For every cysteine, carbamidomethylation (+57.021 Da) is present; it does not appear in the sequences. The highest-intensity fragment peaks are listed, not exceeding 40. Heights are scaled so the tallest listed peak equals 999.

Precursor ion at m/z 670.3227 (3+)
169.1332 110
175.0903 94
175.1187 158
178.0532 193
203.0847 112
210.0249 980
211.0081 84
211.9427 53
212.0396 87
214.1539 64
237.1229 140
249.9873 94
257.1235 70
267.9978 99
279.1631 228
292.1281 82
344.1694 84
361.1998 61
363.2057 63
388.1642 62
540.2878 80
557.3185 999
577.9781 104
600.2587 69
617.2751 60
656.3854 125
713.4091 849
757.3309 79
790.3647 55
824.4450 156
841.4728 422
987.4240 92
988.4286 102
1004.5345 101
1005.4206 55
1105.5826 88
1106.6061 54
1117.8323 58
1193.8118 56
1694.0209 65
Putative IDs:
1) MAGQTGASAETYQGVPVWR: very strong, 99%
PTMs: none | Calculated mass: 2007.9473 Da | Mass error: -0.5 ppm | Intensity explained: 63% | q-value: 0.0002 | Precursor neutral mass: 2007.946 Da
Interpreted peaks: 175.12: y1, 361.20: y2, 557.32: y4, 279.16: y4++, 656.39: y5, 713.41: y6, 841.47: y7, 1004.53: y8, 1105.58: y9, 203.08: b2, 388.16: b4, 617.28: b7, 1005.42: b11, 344.17: y2-NH3, 540.29: y4-NH3, 824.45: y7-NH3, 757.33: b9-H2O, 987.42: b11-H2O, 175.09: a2, 257.12: int(AGQ), 292.13: int(YQ), 988.43: b11-H2O isotope

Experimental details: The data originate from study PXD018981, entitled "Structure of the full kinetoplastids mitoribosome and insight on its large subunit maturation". Species in the dataset: Leishmania tarentolae and Trypanosoma cruzi cruzi. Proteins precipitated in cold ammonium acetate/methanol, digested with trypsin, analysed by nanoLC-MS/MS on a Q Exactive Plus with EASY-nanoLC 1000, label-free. Peptides were produced with trypsin as the protease.